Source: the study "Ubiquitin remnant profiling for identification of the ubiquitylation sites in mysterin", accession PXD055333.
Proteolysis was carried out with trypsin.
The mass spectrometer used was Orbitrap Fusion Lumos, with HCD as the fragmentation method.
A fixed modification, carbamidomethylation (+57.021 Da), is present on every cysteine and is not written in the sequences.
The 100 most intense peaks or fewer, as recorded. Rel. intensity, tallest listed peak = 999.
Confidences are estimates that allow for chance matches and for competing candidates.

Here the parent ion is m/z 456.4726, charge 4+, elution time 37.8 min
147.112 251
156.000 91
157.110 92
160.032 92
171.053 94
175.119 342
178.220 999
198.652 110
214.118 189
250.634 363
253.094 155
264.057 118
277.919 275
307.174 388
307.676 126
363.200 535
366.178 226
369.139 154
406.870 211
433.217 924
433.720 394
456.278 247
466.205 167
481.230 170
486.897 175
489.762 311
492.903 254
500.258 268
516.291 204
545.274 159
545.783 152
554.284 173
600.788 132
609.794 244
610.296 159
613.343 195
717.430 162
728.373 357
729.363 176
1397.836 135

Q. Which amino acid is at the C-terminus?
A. Arginine (R).

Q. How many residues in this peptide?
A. Number of residues: 14.

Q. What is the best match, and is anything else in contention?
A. SK(gg)EEQELHDIHSTR (confident, 99%)

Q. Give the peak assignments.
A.
175.119: y1
363.200: y3
500.258: y4
250.634: y4 2+
613.343: y5
307.174: y5 2+
728.373: y6
433.217: y7 2+
489.762: y8 2+
554.284: y9 2+
157.110: y1-H2O
545.274: y9-H2O 2+
609.794: y10-NH3 2+
253.094: int(HD)
366.178: int(LHD)
307.676: y5 2+ isotope
433.720: y7 2+ isotope
610.296: y10-NH3 2+ isotope

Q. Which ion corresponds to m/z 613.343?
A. At m/z 613.343 the ion is y5, which denotes the last 5 residues (IHSTR), charge 1+.

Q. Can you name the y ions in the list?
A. y1, y3, y4, y5, y6, y7, y8 and y9.